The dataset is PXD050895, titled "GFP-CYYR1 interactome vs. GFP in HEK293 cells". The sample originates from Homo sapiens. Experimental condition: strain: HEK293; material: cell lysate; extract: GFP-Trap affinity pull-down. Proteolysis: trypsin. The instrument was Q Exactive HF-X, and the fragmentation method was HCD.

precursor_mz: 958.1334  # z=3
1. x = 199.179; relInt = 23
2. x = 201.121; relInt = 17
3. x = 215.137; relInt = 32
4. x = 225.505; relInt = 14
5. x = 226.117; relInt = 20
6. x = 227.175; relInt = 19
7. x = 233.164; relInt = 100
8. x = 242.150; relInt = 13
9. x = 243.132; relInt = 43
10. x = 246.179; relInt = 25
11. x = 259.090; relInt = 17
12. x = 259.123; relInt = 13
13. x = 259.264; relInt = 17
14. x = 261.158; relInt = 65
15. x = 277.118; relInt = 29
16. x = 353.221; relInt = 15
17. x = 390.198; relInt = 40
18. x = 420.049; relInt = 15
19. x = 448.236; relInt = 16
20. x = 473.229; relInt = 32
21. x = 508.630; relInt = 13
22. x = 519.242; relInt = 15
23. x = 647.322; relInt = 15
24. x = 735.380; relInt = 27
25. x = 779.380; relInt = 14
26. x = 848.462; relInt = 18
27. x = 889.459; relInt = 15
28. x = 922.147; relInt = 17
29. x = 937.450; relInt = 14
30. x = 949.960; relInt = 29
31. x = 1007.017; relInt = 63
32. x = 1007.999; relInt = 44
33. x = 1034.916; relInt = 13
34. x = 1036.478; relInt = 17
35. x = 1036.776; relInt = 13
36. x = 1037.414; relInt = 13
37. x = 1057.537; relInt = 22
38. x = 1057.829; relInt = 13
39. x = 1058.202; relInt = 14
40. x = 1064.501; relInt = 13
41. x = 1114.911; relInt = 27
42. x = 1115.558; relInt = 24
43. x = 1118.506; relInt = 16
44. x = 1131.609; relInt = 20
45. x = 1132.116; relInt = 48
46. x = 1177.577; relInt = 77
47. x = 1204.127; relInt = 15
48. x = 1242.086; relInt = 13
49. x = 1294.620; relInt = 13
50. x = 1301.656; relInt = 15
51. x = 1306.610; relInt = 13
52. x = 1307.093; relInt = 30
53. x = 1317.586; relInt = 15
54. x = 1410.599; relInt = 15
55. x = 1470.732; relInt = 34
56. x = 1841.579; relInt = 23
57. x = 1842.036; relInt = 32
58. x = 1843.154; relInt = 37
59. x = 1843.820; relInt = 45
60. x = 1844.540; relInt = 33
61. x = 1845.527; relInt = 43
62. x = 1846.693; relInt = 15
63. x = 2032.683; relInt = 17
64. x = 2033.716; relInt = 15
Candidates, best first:
- LFEEPEDPSNRSFFSEIISSISDVK (confidence 90%)
Molecular formula: C128H194N30O45; Calculated monoisotopic mass: 2871.3814 Da; Error: -1.1 ppm; Intensity explained: 31%; Bonds covered: 8 of 24; Protein: Serine/threonine-protein phosphatase 2A 55 kDa regulatory subunit B alpha isoform (PPP2R2A, P63151); Organism: Homo sapiens; Precursor neutral mass: 2871.378 Da; Residues whose order the peaks leave open: L1-F2, P5-D7, P8-I17, S19-I21, S22-D23, V24-K25
Interpreted peaks:
246.179 y2
448.236 y4
735.380 y7
848.462 y8
1007.017 y18++
1177.577 y21++
1242.086 y22++
1306.610 y23++
261.158 b2
390.198 b3
519.242 b4
949.960 y17-NH3++
233.164 a2